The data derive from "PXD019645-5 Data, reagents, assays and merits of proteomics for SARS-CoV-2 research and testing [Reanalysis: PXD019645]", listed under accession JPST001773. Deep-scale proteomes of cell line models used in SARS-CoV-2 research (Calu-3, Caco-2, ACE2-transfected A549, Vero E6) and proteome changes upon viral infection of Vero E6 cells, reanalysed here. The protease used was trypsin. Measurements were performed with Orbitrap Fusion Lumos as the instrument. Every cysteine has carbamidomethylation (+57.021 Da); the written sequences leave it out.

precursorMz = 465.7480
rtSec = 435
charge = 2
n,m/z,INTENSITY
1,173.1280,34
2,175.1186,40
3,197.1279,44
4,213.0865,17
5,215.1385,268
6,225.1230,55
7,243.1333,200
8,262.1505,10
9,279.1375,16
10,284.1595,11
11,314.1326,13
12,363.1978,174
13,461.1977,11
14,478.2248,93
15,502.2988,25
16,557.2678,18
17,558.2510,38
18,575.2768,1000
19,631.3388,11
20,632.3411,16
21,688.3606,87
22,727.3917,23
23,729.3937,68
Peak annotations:
ion	m/z
y1	175.1186
y2	262.1505
y3	363.1978
y4	478.2248
y5	575.2768
y6	688.3606
b2	243.1333
y4-NH3	461.1977
y5-H2O	557.2678
y5-NH3	558.2510
y5-H2O^2	279.1375
b2-H2O	225.1230
a2	215.1385
int. PD	213.0865
int. PDT	314.1326
Suggested sequence: ELIPDTSR
Assignment confidence: 50%
Close rivals: ELLPDTSR, probability 50%